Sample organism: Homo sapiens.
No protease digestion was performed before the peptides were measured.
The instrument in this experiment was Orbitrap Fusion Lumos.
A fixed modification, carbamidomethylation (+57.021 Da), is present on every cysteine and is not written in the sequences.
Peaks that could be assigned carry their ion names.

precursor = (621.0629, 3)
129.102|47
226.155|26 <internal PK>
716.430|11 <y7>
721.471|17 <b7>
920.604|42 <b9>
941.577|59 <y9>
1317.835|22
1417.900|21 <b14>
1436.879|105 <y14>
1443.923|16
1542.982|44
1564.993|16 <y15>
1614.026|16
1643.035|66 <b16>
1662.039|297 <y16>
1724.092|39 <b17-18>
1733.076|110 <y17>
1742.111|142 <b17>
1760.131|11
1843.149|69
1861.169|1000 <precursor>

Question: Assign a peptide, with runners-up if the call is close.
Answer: KAPKPKAAKPKSGKPKVT
P(correct): 99%

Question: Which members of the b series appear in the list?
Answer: b7, b9, b14, b16 and b17.

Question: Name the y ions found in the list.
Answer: y7, y9, y14, y15, y16 and y17.

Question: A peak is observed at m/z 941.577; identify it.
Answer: Identity of m/z 941.577: y9 - the last 9 residues (PKSGKPKVT), charge 1+.